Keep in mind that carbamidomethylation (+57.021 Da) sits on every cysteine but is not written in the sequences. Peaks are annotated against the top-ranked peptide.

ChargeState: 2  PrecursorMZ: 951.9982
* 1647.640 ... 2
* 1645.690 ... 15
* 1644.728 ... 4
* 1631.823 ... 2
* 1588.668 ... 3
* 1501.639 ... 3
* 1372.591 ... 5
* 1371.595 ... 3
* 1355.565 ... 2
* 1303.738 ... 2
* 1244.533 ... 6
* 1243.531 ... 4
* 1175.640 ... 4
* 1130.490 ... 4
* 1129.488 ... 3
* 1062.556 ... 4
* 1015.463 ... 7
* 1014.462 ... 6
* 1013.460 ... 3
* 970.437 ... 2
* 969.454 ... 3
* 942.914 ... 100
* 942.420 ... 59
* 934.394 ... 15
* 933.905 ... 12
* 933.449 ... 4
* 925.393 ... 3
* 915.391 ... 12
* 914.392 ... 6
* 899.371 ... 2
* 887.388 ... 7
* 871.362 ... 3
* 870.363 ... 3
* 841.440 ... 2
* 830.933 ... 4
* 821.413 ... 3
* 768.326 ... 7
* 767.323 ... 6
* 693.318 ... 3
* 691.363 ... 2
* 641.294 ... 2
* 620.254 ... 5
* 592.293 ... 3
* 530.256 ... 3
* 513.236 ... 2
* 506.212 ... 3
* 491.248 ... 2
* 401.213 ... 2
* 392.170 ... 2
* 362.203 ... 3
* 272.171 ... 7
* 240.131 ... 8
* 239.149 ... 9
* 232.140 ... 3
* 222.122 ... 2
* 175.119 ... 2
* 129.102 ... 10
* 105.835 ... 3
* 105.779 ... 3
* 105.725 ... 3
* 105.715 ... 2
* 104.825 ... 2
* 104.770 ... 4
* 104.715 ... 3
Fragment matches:
  175.119 y1
  272.171 y2
  401.213 y3
  530.256 y4
  693.318 y5
  821.413 y6
  1062.556 y8
  1175.640 y9
  1303.738 y10
  830.933 y13²⁺
  841.440 b7
  1631.823 b13
Match: LENNEKLQIKYEEPR
Confidence: 90%
Close rivals: none found
Modified residues: none | Theoretical neutral mass: 1901.9847 Da | Intensity explained: 9%
Probable co-eluting peptide: QKGSEQNDVFFNNCGR [z=2] - y2 232.140, y3 392.170, y4 506.212, y5 620.254, y6 767.323, b8 887.388, y7 914.392, y8 1013.460

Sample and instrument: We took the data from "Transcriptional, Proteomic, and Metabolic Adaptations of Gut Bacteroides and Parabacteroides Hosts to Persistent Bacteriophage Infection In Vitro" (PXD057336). The protease used was trypsin. Fragmentation was carried out by HCD, with Orbitrap Exploris 480 as the instrument.